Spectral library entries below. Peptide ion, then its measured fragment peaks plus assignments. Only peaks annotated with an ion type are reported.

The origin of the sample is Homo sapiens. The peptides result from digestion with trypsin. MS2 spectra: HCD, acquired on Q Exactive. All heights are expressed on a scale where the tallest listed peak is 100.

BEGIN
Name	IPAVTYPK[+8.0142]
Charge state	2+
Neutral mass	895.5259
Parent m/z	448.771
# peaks
ion 136.076: 23 (immonium Y)
ion 137.117: 14 (y1-18)
ion 141.103: 19 (int. PA-28)
ion 143.118: 8 (int. AV-28)
ion 155.128: 14 (y1)
ion 169.098: 33 (int. PA)
ion 171.113: 4 (int. AV)
ion 183.149: 8 (a2)
ion 211.145: 8 (b2)
ion 234.170: 7 (y2-18)
ion 252.180: 52 (y2)
ion 254.151: 4 (int. AVT-18)
ion 268.166: 13 (int. PAV)
ion 272.161: 4 (int. AVT)
ion 282.179: 4 (b3)
ion 369.213: 7 (int. PAVT)
ion 392.229: 100 (y7^2)
ion 415.244: 12 (y3)
ion 516.293: 15 (y4)
ion 532.274: 10 (int. PAVTY)
ion 615.362: 23 (y5)
ion 686.398: 43 (y6)
ion 783.453: 26 (y7)
END
Assignment confidence: 0.99

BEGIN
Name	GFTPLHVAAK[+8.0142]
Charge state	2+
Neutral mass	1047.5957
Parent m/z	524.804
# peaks
ion 110.072: 42 (immonium H)
ion 120.081: 58 (immonium F)
ion 137.117: 28 (y1-18)
ion 155.127: 30 (y1)
ion 177.102: 100 (a2)
ion 205.098: 72 (b2)
ion 209.140: 9 (y2-17)
ion 226.164: 11 (y2)
ion 237.135: 26 (int. HV)
ion 288.135: 9 (b3-18)
ion 297.201: 12 (y3)
ion 306.145: 13 (b3)
ion 348.202: 15 (int. PLH)
ion 372.237: 45 (y7^2)
ion 396.268: 13 (y4)
ion 413.754: 18 (y8-18^2)
ion 422.759: 12 (y8^2)
ion 515.803: 11 (parent-18^2)
ion 518.312: 17 (int. PLHVA)
ion 533.330: 43 (y5)
ion 589.350: 13 (int. PLHVAA)
ion 646.415: 17 (y6)
ion 743.465: 75 (y7)
ion 844.508: 14 (y8)
END
Assignment confidence: 0.99

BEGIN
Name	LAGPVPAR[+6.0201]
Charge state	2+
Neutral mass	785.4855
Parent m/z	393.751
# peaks
ion 127.087: 14 (int. GP-28)
ion 155.082: 26 (int. GP)
ion 157.134: 62 (a2)
ion 164.111: 5 (y1-17)
ion 169.098: 5 (int. PA)
ion 169.134: 16 (int. PV-28)
ion 181.140: 44 (y1)
ion 185.129: 32 (b2)
ion 197.129: 10 (int. PV)
ion 254.151: 6 (int. GPV)
ion 273.180: 12 (y5^2)
ion 301.691: 6 (y6^2)
ion 332.204: 24 (y3-17)
ion 349.229: 87 (y3)
ion 448.298: 14 (y4)
ion 545.352: 22 (y5)
ion 602.373: 100 (y6)
ion 673.410: 61 (y7)
END
Assignment confidence: 0.99

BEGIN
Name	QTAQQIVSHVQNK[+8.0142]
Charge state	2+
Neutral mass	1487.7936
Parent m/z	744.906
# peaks
ion 101.072: 38 (a1)
ion 212.105: 44 (b2-18)
ion 230.115: 52 (b2)
ion 269.169: 41 (y2)
ion 301.151: 52 (b3)
ion 380.202: 44 (y3-17)
ion 412.184: 58 (b4-17)
ion 496.294: 52 (y4)
ion 540.235: 40 (b5-17)
ion 720.383: 100 (y6)
ion 735.901: 65 (parent-18^2)
ion 819.454: 69 (y7)
ion 932.549: 36 (y8)
ion 1060.599: 79 (y9)
END
Assignment confidence: 0.99

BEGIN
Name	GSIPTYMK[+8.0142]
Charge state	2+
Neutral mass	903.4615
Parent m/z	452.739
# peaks
ion 104.054: 17 (immonium M)
ion 117.067: 7 (a2)
ion 136.076: 57 (immonium Y)
ion 137.117: 18 (y1-18)
ion 145.061: 8 (b2)
ion 155.127: 18 (y1)
ion 171.113: 11 (int. PT-28)
ion 173.129: 14 (int. SI-28)
ion 181.098: 18 (int. PT-18)
ion 199.108: 15 (int. PT)
ion 201.125: 11 (int. SI)
ion 240.134: 16 (b3-18)
ion 265.119: 7 (int. TY)
ion 286.168: 17 (y2)
ion 324.171: 24 (y5^2)
ion 344.162: 29 (int. PTY-18)
ion 362.173: 33 (int. PTY)
ion 449.231: 20 (y3)
ion 493.211: 8 (int. PTYM)
ion 550.278: 23 (y4)
ion 647.333: 100 (y5)
END
Assignment confidence: 0.99